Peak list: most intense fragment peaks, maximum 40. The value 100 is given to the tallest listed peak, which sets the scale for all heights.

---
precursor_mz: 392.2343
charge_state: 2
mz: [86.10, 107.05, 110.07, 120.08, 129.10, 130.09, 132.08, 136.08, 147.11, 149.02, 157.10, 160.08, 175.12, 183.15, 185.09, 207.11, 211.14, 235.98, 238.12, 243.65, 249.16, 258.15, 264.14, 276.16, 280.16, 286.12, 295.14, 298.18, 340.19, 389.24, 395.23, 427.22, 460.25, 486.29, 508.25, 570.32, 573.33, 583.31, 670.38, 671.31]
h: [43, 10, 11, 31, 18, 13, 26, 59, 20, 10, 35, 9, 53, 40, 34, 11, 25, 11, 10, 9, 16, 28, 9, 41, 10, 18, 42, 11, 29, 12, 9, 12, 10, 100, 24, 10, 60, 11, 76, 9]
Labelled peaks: 86.10 is immonium L/I | 129.10 is y1-H2O | 130.09 is y1-NH3 | 147.11 is y1 | 157.10 is int PS-CO | 183.15 is a2 | 185.09 is int PS | 211.14 is b2 | 243.65 is y4 2+ | 258.15 is y2-H2O | 276.16 is y2 | 280.16 is b3-H2O | 298.18 is b3 | 340.19 is int PIE | 389.24 is y3 | 395.23 is b4 | 427.22 is int SPIE | 486.29 is y4 | 573.33 is y5 | 670.38 is y6
Peptide: LPSPIEK (firm, 99%)
PTMs: none
Chemical formula: C36H62N8O11
Matched intensity: 61%
Bond coverage: 6 of 6
Residues the ladder does not order: none

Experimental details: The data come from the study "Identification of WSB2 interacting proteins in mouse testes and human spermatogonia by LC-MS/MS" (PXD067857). The study covers Homo sapiens and Mus musculus. Sample conditions: material: testis lysate; treatment: anti-WSB2 pull-down. Enzyme: trypsin. Instrument: Orbitrap Fusion Lumos. Where isotope peaks gave a fragment's charge, it was converted to its singly charged m/z.